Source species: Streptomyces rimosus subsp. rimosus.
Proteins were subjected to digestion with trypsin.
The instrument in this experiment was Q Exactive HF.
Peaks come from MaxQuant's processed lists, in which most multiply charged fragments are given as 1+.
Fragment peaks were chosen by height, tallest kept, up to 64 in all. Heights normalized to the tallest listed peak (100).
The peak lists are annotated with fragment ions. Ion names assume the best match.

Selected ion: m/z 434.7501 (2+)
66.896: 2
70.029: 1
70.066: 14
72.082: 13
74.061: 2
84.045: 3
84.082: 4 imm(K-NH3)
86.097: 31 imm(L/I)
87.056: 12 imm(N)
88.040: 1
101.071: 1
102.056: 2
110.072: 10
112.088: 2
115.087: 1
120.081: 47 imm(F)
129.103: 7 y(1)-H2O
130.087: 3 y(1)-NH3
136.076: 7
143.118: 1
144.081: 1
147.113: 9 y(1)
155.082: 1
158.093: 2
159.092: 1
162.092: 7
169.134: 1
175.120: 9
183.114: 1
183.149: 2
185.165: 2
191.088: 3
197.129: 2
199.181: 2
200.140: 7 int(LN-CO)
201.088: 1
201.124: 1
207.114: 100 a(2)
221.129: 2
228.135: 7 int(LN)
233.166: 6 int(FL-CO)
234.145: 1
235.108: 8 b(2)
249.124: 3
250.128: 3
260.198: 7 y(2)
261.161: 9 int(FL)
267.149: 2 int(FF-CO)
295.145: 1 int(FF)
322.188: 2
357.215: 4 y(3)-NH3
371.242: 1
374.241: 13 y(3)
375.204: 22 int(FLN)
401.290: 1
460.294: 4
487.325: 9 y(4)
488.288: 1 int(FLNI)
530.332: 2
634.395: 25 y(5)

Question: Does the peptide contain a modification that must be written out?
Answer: Modifications to report: none.

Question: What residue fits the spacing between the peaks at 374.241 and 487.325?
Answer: The two peaks differ by 113.084; this matches leucine or isoleucine (L/I), residue mass 113.084.

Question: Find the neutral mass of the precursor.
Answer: By the relation M = (m/z − 1.00728) × 2, M is 867.486 Da.

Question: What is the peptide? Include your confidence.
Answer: SFFLNIK, very strong, 99%

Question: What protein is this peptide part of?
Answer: AAA ATPase forming ring-shaped complexes (arc, A0ABY3ZAC1), residues 305 to 311.

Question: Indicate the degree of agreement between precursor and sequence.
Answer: The error is +0.2 ppm relative to the theoretical m/z of 434.7500.

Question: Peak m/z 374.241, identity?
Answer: m/z 374.241: y(3), the last 3 residues (NIK), charge 1+.

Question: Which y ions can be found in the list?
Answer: y1, y2, y3, y4 and y5.